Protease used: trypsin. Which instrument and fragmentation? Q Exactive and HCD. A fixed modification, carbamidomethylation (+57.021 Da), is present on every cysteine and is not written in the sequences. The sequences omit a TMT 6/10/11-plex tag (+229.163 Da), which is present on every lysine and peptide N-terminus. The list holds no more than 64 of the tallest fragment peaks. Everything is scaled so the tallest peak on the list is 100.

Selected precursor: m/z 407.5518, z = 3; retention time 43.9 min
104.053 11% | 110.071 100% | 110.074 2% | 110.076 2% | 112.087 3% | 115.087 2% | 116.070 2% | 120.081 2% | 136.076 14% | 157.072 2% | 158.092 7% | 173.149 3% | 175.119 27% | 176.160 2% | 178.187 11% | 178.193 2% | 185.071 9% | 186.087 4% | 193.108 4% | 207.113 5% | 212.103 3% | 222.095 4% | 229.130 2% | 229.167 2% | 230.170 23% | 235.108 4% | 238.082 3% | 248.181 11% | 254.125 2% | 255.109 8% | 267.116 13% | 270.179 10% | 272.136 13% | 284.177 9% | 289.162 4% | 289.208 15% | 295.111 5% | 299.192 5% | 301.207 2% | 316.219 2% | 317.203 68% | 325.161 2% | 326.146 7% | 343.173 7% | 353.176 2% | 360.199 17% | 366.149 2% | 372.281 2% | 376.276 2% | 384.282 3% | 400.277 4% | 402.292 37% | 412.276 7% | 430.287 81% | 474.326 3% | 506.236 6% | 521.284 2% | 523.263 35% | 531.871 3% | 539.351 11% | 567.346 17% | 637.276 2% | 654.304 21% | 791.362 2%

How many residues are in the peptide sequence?
Residues: 8.

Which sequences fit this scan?
SLHMYANR
Confidence: firm, 99%

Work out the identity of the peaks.
ion	m/z
imm H	110.071
b2	430.287
b1	317.203
a2	402.292
y4	523.263
y1	175.119
tag ion	230.170
y5	654.304
y3	360.199
b3	567.346
a1	289.208
imm Y	136.076
int MY-CO	267.116
y2-NH3	272.136
imm M	104.053
a3	539.351
b3²⁺	284.177
y1-NH3	158.092
y3-NH3	343.173
b2-H2O	412.276
y4-NH3	506.236
int MY	295.111
int YA-CO	207.113
int YA	235.108
y2	289.162
int AN	186.087
imm R-NH3	112.087
int MYA	366.149
y5-NH3	637.276
y6	791.362

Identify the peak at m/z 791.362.
The peak at m/z 791.362 is the ion y6, which here means the last 6 residues (HMYANR), charge 1+.

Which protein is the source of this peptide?
Apolipoprotein B-100 (APOB, P04114), residues 1203 to 1210.